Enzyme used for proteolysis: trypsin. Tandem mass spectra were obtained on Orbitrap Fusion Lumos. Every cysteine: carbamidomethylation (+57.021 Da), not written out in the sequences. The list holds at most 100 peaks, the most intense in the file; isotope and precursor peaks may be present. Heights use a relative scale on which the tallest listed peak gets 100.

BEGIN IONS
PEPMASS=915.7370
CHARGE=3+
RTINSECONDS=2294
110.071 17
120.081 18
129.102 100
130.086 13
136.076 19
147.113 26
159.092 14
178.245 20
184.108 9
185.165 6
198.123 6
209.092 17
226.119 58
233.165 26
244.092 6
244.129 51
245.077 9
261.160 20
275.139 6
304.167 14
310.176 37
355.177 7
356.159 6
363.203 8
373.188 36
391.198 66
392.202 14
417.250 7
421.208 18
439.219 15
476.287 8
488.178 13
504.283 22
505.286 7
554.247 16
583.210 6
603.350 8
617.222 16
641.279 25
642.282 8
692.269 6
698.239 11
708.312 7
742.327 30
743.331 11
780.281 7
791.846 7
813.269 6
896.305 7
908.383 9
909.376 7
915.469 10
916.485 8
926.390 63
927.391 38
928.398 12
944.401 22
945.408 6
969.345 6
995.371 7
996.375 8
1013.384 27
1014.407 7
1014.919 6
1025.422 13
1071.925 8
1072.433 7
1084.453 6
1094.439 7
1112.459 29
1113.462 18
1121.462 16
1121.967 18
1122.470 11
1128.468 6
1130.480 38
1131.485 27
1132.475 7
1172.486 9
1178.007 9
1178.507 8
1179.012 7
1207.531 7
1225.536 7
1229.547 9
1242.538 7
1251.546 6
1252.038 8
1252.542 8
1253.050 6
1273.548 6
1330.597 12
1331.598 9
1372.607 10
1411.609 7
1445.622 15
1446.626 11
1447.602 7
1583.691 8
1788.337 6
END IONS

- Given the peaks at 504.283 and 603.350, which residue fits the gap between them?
  Gap of 99.067 observed, consistent with residue mass 99.068 for valine (V).

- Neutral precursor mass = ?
  Subtract 1.00728 from the m/z and multiply the result by 3: 2744.189 Da.

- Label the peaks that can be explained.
  147.113 = y1, 310.176 = y2, 439.219 = y3, 554.247 = y4, 641.279 = y5, 742.327 = y6, 944.401 = y7, 1130.480 = y8, 1229.547 = y9, 1330.597 = y10, 1445.622 = y11, 791.846 = y12^2+, 1071.925 = y17^2+, 1121.462 = y18^2+, 1178.007 = y19^2+, 1251.546 = y20^2+, 244.129 = b2, 391.198 = b3, 504.283 = b4, 603.350 = b5, 708.312 = b12^2+, 129.102 = y1-H2O, 130.086 = y1-NH3, 421.208 = y3-H2O, 926.390 = y7-H2O, 1242.538 = y20-H2O^2+, 226.119 = b2-H2O, 373.188 = b3-H2O, 363.203 = a3, 476.287 = a4, 233.165 = internal-FI-CO, 244.092 = internal-EN, 245.077 = internal-DE, 261.160 = internal-FI, 110.071 = immonium H, 120.081 = immonium F, 136.076 = immonium Y, 159.092 = immonium W, 392.202 = b3 isotope, 505.286 = b4 isotope, 642.282 = y5 isotope, 743.331 = y6 isotope, 927.391 = y7-H2O isotope, 928.398 = y7-H2O 2nd isotope, 945.408 = y7 isotope, 1072.433 = y17^2+ isotope, 1121.967 = y18^2+ isotope, 1122.470 = y18^2+ 2nd isotope, 1131.485 = y8 isotope, 1178.507 = y19^2+ isotope, 1179.012 = y19^2+ 2nd isotope, 1252.038 = y20^2+ isotope, 1252.542 = y20^2+ 2nd isotope, 1253.050 = y20^2+ 3rd isotope, 1331.598 = y10 isotope, 1446.626 = y11 isotope

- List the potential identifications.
  DKFIVDDENSHDTVWW[+15.9949]TSDEYK (very likely)

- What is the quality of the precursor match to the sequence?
  Error in ppm: +0.5 (calculated m/z 915.7365).